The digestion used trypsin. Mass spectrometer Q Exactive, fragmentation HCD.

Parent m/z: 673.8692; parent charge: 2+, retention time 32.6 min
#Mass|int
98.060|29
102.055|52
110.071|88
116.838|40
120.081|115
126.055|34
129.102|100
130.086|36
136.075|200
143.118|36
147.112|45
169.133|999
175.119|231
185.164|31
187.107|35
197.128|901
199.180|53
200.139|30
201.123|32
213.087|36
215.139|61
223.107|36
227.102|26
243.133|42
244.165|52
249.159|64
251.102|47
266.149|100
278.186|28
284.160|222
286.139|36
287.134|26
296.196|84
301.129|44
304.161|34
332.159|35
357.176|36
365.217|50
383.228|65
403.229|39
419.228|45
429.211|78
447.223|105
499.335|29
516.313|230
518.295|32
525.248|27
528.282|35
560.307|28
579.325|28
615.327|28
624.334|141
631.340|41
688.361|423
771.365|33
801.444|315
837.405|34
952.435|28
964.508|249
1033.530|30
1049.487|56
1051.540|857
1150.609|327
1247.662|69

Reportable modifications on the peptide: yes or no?
No.

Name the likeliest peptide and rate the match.
VPVSYIGDLVER
Probability: 99%
Other contenders: none in contention

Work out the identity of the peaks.
y1	175.119
y2	304.161
y3	403.229
y4	516.313
y5	631.340
y6	688.361
y7	801.444
y8	964.508
y9	1051.540
y10	1150.609
y11	1247.662
y11++	624.334
b2	197.128
b3	296.196
b4	383.228
y2-NH3	287.134
y9-H2O	1033.530
y11-H2O++	615.327
b3-H2O	278.186
b4-H2O	365.217
b5-H2O	528.282
a2	169.133
internal VS	187.107
internal SY-CO	223.107
internal SY	251.102
internal PVS-H2O	266.149
internal PVS	284.160
internal IGD	286.139
internal PVSY	447.223
internal PVSYI	560.307
immonium E	102.055
immonium Y	136.075
Looks chimeric with: HYLIDEVTPDEEFSVAR [z=3] - b2 301.129, y5 579.325, b6 771.365, y7 837.405, y8 952.435, y9 1049.487